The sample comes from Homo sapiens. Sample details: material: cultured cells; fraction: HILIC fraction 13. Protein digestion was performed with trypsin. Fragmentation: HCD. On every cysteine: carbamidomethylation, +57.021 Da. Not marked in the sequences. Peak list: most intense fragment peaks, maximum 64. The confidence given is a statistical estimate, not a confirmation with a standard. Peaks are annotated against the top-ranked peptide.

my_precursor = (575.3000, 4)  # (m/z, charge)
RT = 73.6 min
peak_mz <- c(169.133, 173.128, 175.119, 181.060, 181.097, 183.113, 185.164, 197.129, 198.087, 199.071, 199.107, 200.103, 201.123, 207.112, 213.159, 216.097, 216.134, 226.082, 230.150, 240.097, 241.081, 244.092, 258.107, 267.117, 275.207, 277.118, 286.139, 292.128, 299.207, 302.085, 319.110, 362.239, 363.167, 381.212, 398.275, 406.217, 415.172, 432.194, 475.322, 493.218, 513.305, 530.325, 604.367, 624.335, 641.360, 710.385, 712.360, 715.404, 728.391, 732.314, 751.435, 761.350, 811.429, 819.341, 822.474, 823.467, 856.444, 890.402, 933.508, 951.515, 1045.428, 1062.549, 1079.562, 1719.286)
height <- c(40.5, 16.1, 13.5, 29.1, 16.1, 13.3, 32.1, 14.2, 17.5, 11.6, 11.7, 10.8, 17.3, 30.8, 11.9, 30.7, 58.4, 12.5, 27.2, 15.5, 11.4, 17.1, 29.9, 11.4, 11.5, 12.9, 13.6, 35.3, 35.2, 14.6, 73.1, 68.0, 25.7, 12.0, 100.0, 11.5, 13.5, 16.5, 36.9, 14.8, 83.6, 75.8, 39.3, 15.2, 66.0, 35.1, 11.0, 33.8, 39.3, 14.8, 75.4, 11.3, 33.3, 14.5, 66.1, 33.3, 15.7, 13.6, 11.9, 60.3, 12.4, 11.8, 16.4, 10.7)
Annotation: b4 (398.275), b5 (513.305), y6 (751.435), y3 (362.239), y7 (822.474), b6 (641.360), y8 (951.515), int SK (216.134), b7 (728.391), y5 (604.367), y4 (475.322), int YQ (292.128), b3 (299.207), b7-18 (710.385), int IV-28 (185.164), int QS (216.097), int QE (258.107), int QAY (363.167), int QS-18 (198.087), int IS (201.123), int DQ (244.092), y9 (1079.562), int IS-28 (173.128), b8 (856.444), int QE-18 (240.097), b6-17 (624.335), int IS-18 (183.113), int FE (277.118), y8-18 (933.508), int IV (213.159), y9-17 (1062.549), y2 (275.207), y12-18(2+) (712.360), int QA (200.103)
Peptide candidates:
1) KGIVDQSQQAYQEAFEISKK isolated at M+1: 0.90
Molecular formula: C101H161N27O34; Calculated monoisotopic mass: 2296.1699 Da; Cleavages seen: 14 of 19; Protein: 14-3-3 protein zeta/delta (YWHAZ, P63104)